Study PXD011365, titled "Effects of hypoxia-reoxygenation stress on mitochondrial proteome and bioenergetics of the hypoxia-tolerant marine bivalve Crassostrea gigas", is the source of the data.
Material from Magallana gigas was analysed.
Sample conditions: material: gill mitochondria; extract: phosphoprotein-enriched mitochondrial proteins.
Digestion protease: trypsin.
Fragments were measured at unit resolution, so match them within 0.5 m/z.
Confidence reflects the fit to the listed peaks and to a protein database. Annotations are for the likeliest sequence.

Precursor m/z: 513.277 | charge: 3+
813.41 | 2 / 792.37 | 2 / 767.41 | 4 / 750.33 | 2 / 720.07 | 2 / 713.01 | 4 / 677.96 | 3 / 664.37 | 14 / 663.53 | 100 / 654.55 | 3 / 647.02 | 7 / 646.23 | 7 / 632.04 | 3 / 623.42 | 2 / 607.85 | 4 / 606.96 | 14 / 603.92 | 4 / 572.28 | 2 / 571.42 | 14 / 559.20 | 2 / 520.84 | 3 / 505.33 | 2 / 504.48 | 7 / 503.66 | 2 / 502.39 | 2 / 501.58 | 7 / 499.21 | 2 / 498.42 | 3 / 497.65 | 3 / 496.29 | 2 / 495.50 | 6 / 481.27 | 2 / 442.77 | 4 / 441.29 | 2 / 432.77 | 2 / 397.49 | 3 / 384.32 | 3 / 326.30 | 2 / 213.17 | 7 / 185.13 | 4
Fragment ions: 663.53 y13++; 571.42 y11++; 606.96 y12++; 213.17 b2+; 185.13 a2+; 713.01 y14++; 326.30 b3+
Match: IVLAGAGGIDHQQMK 0.90
Modified residues: none; Share of listed intensity explained: 55%; Backbone bonds with an ion: 4 of 14; Precursor neutral mass: 1536.809 Da; Order taken from the database: G5-K15